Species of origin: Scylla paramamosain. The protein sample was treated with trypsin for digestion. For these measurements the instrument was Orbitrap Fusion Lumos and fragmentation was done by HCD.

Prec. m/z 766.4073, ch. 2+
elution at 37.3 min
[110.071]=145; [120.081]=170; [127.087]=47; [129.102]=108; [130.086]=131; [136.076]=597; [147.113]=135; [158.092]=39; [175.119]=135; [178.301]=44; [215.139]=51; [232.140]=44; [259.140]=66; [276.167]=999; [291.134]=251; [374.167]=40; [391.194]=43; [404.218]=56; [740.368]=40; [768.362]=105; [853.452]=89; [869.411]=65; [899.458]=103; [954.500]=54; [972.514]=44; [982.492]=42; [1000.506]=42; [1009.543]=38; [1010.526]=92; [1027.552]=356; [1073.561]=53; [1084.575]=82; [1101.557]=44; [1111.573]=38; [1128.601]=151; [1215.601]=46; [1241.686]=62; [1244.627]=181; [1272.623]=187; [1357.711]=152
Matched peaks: 129.10 y1-H2O; 130.09 y1-NH3; 136.08 Y immonium; 147.11 y1; 215.14 internal LT; 291.13 b2; 404.22 b3; 954.50 b8-H2O; 972.51 b8; 1009.54 y9-H2O; 1010.53 y9-NH3; 1027.55 y9; 1073.56 a9; 1101.56 b9; 1111.57 y10-NH3; 1128.60 y10; 1215.60 b10; 1241.69 y11; 1244.63 a11; 1272.62 b11
Top candidate: (+27.99)-VYLTPVRDENGIK (0.80)